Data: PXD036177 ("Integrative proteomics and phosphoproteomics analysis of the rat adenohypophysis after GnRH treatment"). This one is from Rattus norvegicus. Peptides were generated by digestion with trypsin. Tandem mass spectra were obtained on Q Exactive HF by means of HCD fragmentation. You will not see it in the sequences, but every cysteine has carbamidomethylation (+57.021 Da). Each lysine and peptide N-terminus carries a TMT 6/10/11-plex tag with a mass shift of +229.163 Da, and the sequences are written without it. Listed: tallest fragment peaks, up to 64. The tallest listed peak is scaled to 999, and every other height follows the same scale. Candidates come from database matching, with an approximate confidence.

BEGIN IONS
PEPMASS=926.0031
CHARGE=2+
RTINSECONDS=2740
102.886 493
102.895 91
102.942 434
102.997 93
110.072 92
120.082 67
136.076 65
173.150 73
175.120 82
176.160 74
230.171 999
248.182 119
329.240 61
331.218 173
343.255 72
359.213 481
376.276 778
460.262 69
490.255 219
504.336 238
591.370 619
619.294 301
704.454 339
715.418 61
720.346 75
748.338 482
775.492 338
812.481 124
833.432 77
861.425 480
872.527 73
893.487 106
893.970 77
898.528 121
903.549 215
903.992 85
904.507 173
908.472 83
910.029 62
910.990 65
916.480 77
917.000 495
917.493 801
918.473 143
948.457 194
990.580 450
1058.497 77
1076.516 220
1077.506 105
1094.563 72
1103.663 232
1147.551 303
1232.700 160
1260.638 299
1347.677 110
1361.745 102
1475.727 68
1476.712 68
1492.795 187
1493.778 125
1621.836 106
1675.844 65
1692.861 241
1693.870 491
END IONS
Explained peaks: 230.171 = cleaved tag; 331.218 = a1; 359.213 = b1; 376.276 = y1; 490.255 = b2; 504.336 = y2; 591.370 = y3; 619.294 = b3; 704.454 = y4; 720.346 = a4; 748.338 = b4; 775.492 = y5; 833.432 = a5; 861.425 = b5; 903.549 = y6; 917.000 = parent-H2O²⁺; 917.493 = parent-NH3²⁺; 948.457 = b6; 990.580 = y7; 1058.497 = b7-H2O; 1076.516 = b7; 1103.663 = y8; 1147.551 = b8; 1232.700 = y9; 1260.638 = b9; 1347.677 = b10; 1361.745 = y10; 1475.727 = b11; 1492.795 = y11
Assignment: EMEELSQALSQK
Certainty: 99%
Modified residues: only the fixed ones
Error: +3.0 ppm
Intensity explained: 68%
Source protein: Golgin B1 (Golgb1, G3V6A8)
Order not fixed by the main ion series: none